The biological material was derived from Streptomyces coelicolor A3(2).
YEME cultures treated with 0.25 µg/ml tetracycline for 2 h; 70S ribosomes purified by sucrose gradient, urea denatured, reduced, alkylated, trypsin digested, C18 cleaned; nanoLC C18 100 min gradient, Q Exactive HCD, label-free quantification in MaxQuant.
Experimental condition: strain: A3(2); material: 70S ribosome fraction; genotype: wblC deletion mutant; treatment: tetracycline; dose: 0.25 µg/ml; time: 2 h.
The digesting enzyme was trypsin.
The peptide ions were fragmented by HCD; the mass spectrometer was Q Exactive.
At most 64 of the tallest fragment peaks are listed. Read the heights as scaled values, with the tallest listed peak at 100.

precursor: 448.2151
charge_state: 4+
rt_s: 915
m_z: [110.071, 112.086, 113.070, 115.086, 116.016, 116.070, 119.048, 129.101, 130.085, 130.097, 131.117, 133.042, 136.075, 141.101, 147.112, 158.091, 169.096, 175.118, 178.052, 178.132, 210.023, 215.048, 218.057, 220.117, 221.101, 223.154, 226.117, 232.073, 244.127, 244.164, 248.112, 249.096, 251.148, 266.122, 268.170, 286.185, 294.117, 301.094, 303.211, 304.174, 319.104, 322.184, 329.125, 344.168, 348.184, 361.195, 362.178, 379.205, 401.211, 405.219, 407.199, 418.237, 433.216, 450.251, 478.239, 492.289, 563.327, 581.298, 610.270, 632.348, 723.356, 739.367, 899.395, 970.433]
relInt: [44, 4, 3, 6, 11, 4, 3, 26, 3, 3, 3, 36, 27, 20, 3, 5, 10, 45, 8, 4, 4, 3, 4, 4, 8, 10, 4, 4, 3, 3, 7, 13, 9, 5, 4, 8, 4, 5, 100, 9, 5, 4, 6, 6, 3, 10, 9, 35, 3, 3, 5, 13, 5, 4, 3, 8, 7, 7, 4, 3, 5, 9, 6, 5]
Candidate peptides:
#1 LQHIAC(cam)PAC(cam)GTYN(deam)KR - 0.99
PTMs: carbamidomethylation on C6, carbamidomethylation on C9 and deamidation on N13
Elemental formula: C75H120N24O23S2
Calculated mass: 1788.8400 Da
Matched intensity: 73%
Cleavages seen: 11 of 14
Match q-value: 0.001
Protein: Large ribosomal subunit protein bL32A (rpmF1, Q9ZBQ8)
Position in protein: 38-52
Residues whose order the peaks leave open: L1-H3, G10-T11
Assignments: y1 = 175.118, y2 = 303.211, y3 = 418.237, y4 = 581.298, y6 = 739.367, y7 = 899.395, y8 = 970.433, b3 = 379.205, b4 = 492.289, b5 = 563.327, b6 = 723.356, b6 2+ = 362.178, y1-NH3 = 158.091, y2-NH3 = 286.185, y3-NH3 = 401.211, b3-H2O = 361.195, int(PA-CO) = 141.101, int(PA) = 169.096, int(C(cam)G) = 218.057, int(HI-CO) = 223.154, int(AC(cam)) = 232.073, int(N(deam)K) = 244.127, int(HI) = 251.148, int(QH) = 266.122, int(C(cam)GT-H2O) = 301.094, int(C(cam)GT) = 319.104, int(HIA) = 322.184, int(AC(cam)P) = 329.125, imm H = 110.071, imm R-NH3 = 112.086, imm C(cam) = 133.042, imm Y = 136.075